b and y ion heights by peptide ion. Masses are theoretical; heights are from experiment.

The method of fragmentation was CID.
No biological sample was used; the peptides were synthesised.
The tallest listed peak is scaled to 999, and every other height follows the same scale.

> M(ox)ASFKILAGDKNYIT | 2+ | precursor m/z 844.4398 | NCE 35
- 306.11;19 [b3]
- 396.21;7 [y3]
- 404.23;3 [b7^2]
- 441.22;6 [y8^2]
- 453.18;17 [b4]
- 468.25;8 [b9^2]
- 510.26;12 [y4]
- 554.31;9 [y10^2]
- 581.28;73 [b5]
- 589.82;47 [b11^2]
- 618.35;24 [y11^2]
- 638.35;186 [y5]
- 646.84;155 [b12^2]
- 694.36;202 [b6]
- 728.37;414 [b13^2]
- 735.40;130 [y13^2]
- 753.38;192 [y6]
- 770.92;488 [y14^2]
- 784.91;999 [b14^2]
- 807.44;389 [b7]
- 810.40;184 [y7]
- 878.48;311 [b8]
- 881.44;164 [y8]
- 935.50;57 [b9]
- 994.52;133 [y9]
- 1050.53;290 [b10]
- 1107.60;110 [y10]
- 1178.62;107 [b11]
- 1235.70;39 [y11]
- 1292.67;41 [b12]
- 1382.77;22 [y12]
- 1455.73;29 [b13]
- 1469.80;9 [y13]
- 1540.84;1 [y14]
- 1568.81;3 [b14]

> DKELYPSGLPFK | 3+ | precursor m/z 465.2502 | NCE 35
- 147.11;15 [y1]
- 187.09;15 [b3^2]
- 196.12;8 [y3^2]
- 244.13;20 [b2]
- 281.17;2 [y5^2]
- 294.18;25 [y2]
- 324.69;10 [y6^2]
- 325.16;236 [b5^2]
- 373.17;999 [b3]
- 373.22;999 [y7^2]
- 373.69;362 [b6^2]
- 391.23;107 [y3]
- 417.21;104 [b7^2]
- 454.75;119 [y8^2]
- 486.26;352 [b4]
- 502.26;81 [b9^2]
- 504.32;31 [y4]
- 511.29;7 [y9^2]
- 550.78;6 [b10^2]
- 561.34;72 [y5]
- 575.81;51 [y10^2]
- 624.32;26 [b11^2]
- 639.86;10 [y11^2]
- 648.37;83 [y6]
- 649.32;972 [b5]
- 745.42;265 [y7]
- 746.37;91 [b6]
- 833.40;7 [b7]
- 890.43;12 [b8]
- 908.49;1 [y8]
- 1003.51;1 [b9]

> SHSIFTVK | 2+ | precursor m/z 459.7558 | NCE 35
- 147.11;102 [y1]
- 213.11;53 [b4^2]
- 225.10;556 [b2]
- 246.18;35 [y2]
- 286.64;10 [b5^2]
- 304.19;4 [y5^2]
- 312.13;145 [b3]
- 347.23;78 [y3]
- 416.24;155 [y7^2]
- 425.21;57 [b4]
- 494.30;107 [y4]
- 572.28;20 [b5]
- 607.38;361 [y5]
- 673.33;38 [b6]
- 694.41;999 [y6]
- 772.40;105 [b7]
- 831.47;1 [y7]

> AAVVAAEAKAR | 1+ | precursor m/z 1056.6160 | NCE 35
- 341.22;33 [b4]
- 374.25;27 [y3]
- 412.26;76 [b5]
- 445.29;483 [y4]
- 483.29;130 [b6]
- 574.33;31 [y5]
- 612.34;379 [b7]
- 645.37;60 [y6]
- 683.37;284 [b8]
- 716.40;85 [y7]
- 811.47;88 [b9]
- 815.47;53 [y8]
- 882.50;999 [b10]
- 914.54;58 [y9]
- 985.58;10 [y10]

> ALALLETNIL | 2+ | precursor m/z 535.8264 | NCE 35
- 185.13;19 [b2]
- 245.19;63 [y2]
- 256.17;32 [b3]
- 359.23;42 [y3]
- 369.25;83 [b4]
- 460.28;270 [y4]
- 482.33;386 [b5]
- 589.32;231 [y5]
- 611.38;313 [b6]
- 702.40;121 [y6]
- 712.42;50 [b7]
- 815.49;18 [y7]
- 826.47;510 [b8]
- 886.52;12 [y8]
- 939.55;999 [b9]
- 999.61;1 [y9]

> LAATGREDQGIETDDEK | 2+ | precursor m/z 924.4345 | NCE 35
- 276.16;95 [y2]
- 357.21;5 [b4]
- 391.18;186 [y3]
- 414.23;7 [b5]
- 500.25;5 [b10^2]
- 506.21;76 [y4]
- 556.79;7 [b11^2]
- 570.34;46 [b6]
- 575.25;4 [y10^2]
- 607.26;286 [y5]
- 621.31;6 [b12^2]
- 699.38;101 [b7]
- 717.82;36 [y12^2]
- 736.30;280 [y6]
- 746.33;25 [y13^2]
- 786.86;36 [b15^2]
- 796.86;78 [y14^2]
- 814.41;999 [b8]
- 832.37;192 [y15^2]
- 849.38;283 [y7]
- 851.38;47 [b16^2]
- 867.89;60 [y16^2]
- 906.41;549 [y8]
- 942.46;161 [b9]
- 999.49;127 [b10]
- 1034.46;244 [y9]
- 1112.57;511 [b11]
- 1149.49;73 [y10]
- 1241.61;423 [b12]
- 1278.53;32 [y11]
- 1342.66;75 [b13]
- 1434.63;9 [y12]
- 1457.69;363 [b14]
- 1491.66;29 [y13]
- 1572.71;673 [b15]
- 1592.70;14 [y14]
- 1663.74;14 [y15]
- 1701.76;114 [b16]

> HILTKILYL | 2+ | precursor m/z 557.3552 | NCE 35
- 233.14;8 [b4^2]
- 251.15;511 [b2]
- 295.17;242 [y2]
- 297.19;1 [b5^2]
- 325.22;8 [y5^2]
- 353.73;11 [b6^2]
- 364.23;77 [b3]
- 375.74;1 [y6^2]
- 408.25;32 [y3]
- 410.28;76 [b7^2]
- 432.28;1 [y7^2]
- 465.28;77 [b4]
- 488.83;7 [y8^2]
- 491.81;743 [b8^2]
- 521.33;27 [y4]
- 593.38;63 [b5]
- 649.43;37 [y5]
- 706.46;105 [b6]
- 750.48;156 [y6]
- 819.55;358 [b7]
- 863.56;999 [y7]
- 976.64;139 [y8]
- 982.61;27 [b8]